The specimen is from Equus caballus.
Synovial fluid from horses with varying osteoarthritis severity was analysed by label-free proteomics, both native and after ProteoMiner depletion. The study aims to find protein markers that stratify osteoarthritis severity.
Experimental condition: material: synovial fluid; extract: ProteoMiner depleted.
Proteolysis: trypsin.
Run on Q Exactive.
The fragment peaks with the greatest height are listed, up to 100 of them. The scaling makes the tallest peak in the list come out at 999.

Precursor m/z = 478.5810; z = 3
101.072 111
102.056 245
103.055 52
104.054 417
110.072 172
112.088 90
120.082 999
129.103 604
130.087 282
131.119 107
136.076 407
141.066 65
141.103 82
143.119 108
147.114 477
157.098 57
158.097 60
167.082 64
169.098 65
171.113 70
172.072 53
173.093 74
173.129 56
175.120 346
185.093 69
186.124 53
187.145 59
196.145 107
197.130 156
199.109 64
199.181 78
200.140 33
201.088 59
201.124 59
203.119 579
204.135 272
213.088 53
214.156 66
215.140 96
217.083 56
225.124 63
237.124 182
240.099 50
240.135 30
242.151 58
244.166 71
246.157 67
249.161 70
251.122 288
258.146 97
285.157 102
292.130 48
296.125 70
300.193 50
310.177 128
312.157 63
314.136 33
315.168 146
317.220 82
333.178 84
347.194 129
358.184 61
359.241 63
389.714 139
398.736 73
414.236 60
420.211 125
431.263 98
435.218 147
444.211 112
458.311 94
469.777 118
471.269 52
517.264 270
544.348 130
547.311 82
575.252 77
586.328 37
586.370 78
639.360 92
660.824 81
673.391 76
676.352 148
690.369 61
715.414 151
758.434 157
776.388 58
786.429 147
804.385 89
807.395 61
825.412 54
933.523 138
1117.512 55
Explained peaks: 147.11 y1, 204.14 y2, 333.18 y3, 420.21 y4, 517.26 y5, 660.82 y12^2, 201.12 b2, 315.17 b3, 471.27 b4, 639.36 b6, 786.43 b7, 129.10 y1-H2O, 130.09 y1-NH3, 186.12 y2-H2O, 173.13 a2, 758.43 a7, 296.13 int. PSE-H2O, 314.14 int. PSE, 358.18 int. SNR, 102.06 immonium E, 104.05 immonium M, 112.09 immonium R-NH3, 120.08 immonium F
Putative peptide: LSNRPAFMPSEGK
Assignment confidence: probable, 85%
Could also be: ISNRPAFMPSEGK, unlikely, 10%
Leucine and isoleucine cannot be told apart here.
Calculated monoisotopic mass: 1432.7133 Da; Cleavages seen: 11 of 12; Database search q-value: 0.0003; Measured neutral mass: 1432.721 Da; Order not shown by the fragments: P5-A6